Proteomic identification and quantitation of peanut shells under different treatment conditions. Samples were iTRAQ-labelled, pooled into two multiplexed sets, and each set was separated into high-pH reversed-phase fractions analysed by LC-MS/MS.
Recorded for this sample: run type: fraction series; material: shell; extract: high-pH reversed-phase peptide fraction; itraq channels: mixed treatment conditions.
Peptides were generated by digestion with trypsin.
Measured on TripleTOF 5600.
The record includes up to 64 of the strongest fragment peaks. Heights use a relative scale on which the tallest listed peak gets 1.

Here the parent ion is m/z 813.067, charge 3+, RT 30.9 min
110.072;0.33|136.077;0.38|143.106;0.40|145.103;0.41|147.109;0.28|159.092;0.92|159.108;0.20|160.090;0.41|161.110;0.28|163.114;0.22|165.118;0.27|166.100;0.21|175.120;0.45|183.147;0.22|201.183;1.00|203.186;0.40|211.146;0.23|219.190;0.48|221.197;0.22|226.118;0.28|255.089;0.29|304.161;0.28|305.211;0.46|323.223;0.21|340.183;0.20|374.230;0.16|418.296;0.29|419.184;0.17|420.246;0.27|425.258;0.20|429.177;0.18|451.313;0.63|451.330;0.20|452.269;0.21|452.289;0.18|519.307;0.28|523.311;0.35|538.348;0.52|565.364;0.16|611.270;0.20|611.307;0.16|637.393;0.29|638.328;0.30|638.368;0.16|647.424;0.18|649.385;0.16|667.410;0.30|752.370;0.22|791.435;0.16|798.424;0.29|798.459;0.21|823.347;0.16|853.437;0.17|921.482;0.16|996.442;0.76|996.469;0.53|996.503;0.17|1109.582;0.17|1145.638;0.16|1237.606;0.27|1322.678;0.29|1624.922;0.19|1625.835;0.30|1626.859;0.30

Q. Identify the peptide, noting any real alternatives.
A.
1. (itraq8)-FADNEDLQSEWMESK(itraq8): 0.99

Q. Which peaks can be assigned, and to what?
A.
- y1, 451.313
- y2, 538.348
- y4, 798.424
- b1, 452.289
- b2, 523.311
- b6, 996.469
- b8, 1237.606
- y3-H2O, 649.385
- W immonium, 159.092
- intact tag, 305.211

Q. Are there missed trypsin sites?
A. None were missed.

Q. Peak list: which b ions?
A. b1, b2, b6 and b8.